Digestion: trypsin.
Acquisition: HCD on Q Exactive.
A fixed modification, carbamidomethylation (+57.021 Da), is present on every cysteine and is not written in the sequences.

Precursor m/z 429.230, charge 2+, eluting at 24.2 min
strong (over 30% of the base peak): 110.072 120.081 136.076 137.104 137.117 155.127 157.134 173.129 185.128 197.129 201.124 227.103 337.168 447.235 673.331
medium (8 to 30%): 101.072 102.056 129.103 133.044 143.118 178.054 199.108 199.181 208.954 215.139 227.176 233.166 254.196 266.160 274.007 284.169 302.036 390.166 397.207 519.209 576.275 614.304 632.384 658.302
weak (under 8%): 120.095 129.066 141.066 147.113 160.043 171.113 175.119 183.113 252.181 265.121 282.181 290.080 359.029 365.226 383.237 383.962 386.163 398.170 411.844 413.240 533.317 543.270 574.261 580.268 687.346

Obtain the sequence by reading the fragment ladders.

The precursor has m/z 429.230 and charge 2+, which gives a neutral mass of 856.445 Da.

We read the y series from the C-terminus, starting from water plus a proton (19.018):
y1 155.127: +136.109 = K(+8.01)
y2 284.169: +129.042 = E
y3 447.235: +163.066 = Y
y4 576.275: +129.040 = E
y5 673.331: +97.056 = P
End of the y ladder to MH+: 184.12 = a gap, perhaps A + L/I

In the b series, reading runs from the N-terminus and begins at a proton (1.007):
b2 185.128: +184.121 = a gap, perhaps A + L/I
b3 282.181: +97.053 = P

Result: <184.121>PEYEK[+8.0142], incomplete where a mass is shown.

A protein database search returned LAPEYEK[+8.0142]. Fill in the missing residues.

- LA: calculated 184.121, observed 184.121
The whole peptide comes to 856.442 Da, against 856.445 measured.

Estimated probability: 99%
Annotated peaks: Imm-E 102.06; Imm-Y 136.08; y1-H2O 137.12; y1 155.13; a2 157.13; b2 185.13; y2-H2O 266.16; b3 282.18; y2 284.17; y5²⁺ 337.17; internal PEY 390.17; y3 447.24; internal PEYE 519.21; y4 576.28; y5 673.33